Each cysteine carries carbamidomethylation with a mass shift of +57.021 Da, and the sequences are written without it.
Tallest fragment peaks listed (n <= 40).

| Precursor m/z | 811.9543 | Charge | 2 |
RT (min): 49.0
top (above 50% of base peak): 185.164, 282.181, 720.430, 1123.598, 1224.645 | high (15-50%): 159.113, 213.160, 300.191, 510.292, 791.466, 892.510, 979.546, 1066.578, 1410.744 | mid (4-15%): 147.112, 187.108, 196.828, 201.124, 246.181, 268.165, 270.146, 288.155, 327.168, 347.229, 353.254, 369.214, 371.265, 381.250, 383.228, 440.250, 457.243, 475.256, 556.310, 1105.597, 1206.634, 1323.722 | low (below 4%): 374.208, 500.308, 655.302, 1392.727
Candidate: IVSVTGSSTAPIYTVK, probability 99%
Modifications: none
Calculated monoisotopic mass: 1621.8927 Da
Precursor error: +0.8 ppm
Intensity explained: 93%
Cleavages seen: 13 of 15
Source protein: DNA repair protein Crb2 Tudor domain-containing protein (SMACR_03430, A0A8S8ZMT3)
Location: 151-166
Order not shown by the fragments: I1-V2, P11-I12
Annotation:
147.112 y1
159.113 internal VS-CO
185.164 a2
187.108 internal VS
201.124 internal VT
213.160 b2
246.181 y2
270.146 internal TAP
282.181 b3-H2O
288.155 internal SVT
300.191 b3
347.229 y3
374.208 internal PIY
381.250 b4-H2O
383.228 internal TAPI
475.256 internal PIYT
500.308 b5
510.292 y4
720.430 y6
791.466 y7
892.510 y8
979.546 y9
1066.578 y10
1105.597 y11-H2O
1123.598 y11
1206.634 y12-H2O
1224.645 y12
1323.722 y13
1392.727 y14-H2O
1410.744 y14

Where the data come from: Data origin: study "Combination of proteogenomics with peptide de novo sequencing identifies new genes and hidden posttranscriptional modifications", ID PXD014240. In terms of species, the sample is from Sordaria macrospora. Conditions of this sample: strain: R19027 (wild type); genotype: wild type; genome: PRJNA391581; material: mycelium; time: 7 days; medium: BMM liquid medium; method: trypsin digestion, pH 8. Proteins were cut into peptides with trypsin.